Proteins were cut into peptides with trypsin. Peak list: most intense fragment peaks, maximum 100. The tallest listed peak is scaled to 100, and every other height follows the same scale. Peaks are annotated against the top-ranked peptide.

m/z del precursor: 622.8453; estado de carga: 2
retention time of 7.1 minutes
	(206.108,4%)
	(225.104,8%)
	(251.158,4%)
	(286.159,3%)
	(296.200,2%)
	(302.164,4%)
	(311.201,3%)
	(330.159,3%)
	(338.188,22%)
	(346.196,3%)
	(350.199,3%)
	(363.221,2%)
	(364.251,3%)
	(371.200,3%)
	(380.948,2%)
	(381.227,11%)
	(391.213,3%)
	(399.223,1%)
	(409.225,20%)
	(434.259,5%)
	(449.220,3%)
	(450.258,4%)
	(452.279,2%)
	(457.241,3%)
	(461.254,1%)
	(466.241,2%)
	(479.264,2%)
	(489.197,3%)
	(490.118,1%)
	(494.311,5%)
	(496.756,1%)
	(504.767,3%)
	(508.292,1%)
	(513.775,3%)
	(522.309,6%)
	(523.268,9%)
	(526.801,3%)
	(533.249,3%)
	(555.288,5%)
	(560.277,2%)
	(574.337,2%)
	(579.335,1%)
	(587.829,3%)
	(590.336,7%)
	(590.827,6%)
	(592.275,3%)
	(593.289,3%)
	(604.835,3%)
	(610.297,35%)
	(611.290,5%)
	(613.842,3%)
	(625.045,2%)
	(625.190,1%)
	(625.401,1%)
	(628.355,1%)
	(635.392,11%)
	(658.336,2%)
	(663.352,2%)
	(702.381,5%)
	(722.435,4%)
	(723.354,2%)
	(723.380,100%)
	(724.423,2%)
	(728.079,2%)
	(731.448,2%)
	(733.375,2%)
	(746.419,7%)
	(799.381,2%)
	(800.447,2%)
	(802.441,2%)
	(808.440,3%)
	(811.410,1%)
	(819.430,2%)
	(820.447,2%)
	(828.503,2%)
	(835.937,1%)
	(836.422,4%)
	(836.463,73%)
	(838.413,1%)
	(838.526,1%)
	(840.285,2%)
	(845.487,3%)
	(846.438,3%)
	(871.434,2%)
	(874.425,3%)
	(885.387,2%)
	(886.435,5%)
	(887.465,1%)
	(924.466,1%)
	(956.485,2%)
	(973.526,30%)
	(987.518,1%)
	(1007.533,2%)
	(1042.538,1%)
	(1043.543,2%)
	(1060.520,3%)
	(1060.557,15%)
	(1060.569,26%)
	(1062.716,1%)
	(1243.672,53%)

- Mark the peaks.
  381.23 -> a4, 391.21 -> b4-H2O, 409.23 -> b4, 449.22 -> y3-NH3, 466.24 -> y3, 494.31 -> a5, 522.31 -> b5, 523.27 -> y4, 592.28 -> y5-H2O, 610.30 -> y5, 613.84 -> precursor-H2O^2+, 635.39 -> b6, 723.38 -> y6, 819.43 -> y7-NH3, 836.46 -> y7, 956.49 -> y8-NH3, 973.53 -> y8, 1042.54 -> y9-H2O, 1043.54 -> y9-NH3, 1060.56 -> y9

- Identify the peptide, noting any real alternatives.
  AISHLISGYQR (confidence 0.99)